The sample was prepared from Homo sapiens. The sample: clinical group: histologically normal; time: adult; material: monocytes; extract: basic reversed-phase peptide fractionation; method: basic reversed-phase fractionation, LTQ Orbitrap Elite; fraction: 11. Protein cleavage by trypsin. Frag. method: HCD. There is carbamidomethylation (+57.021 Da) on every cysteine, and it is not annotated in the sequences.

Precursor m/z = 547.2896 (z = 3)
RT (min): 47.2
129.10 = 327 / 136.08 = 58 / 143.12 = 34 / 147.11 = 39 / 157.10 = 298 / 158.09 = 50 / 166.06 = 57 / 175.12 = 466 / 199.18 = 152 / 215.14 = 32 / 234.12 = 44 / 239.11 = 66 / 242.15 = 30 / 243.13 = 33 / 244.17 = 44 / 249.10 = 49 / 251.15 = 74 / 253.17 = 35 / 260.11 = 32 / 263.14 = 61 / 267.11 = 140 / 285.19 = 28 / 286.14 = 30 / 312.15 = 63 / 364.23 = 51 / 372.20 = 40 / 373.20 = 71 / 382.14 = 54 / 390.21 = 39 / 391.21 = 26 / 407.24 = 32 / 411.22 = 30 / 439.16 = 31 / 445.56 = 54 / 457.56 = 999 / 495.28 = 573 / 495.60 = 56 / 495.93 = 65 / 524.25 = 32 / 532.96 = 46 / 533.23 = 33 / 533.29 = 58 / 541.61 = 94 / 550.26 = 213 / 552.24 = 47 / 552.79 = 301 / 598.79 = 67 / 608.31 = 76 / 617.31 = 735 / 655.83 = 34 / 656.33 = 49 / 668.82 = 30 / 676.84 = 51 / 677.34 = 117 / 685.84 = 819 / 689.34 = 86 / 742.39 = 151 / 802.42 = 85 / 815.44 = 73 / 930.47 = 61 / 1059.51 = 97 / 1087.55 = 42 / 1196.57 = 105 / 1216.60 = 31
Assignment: [Carbamyl]-LIHEDGIIRPYDR [firm, 99%]
PTMs: carbamylation on the N-terminus
Molecular formula: C72H114N22O22
Calculated mass: 1638.8478 Da
Precursor mass error: -0.5 ppm
Matched intensity: 77%
Backbone bonds with an ion: 7 of 12
Taxon: Homo sapiens
Observed mass: 1638.847 Da
Order taken from the database: G6-R9, P10-D12
What each peak is:
129.10 a1
136.08 Y immonium
157.10 b1
158.09 y1-NH3
175.12 y1
239.11 HE-CO internal
249.10 HE-H2O internal
251.15 IH internal
267.11 HE internal
286.14 DGI internal
382.14 HED internal
407.24 b3
439.16 HEDG internal
457.56 y11^3
495.28 y8^2
533.23 y4-NH3
541.61 precursor-NH3^3
550.26 y4
552.79 y9^2
608.31 y10-H2O^2
617.31 y10^2
676.84 y11-H2O^2
677.34 y11-NH3^2
685.84 y11^2
689.34 y5-NH3
742.39 y12^2
802.42 y6-NH3
1087.55 y9-NH3
1216.60 y10-NH3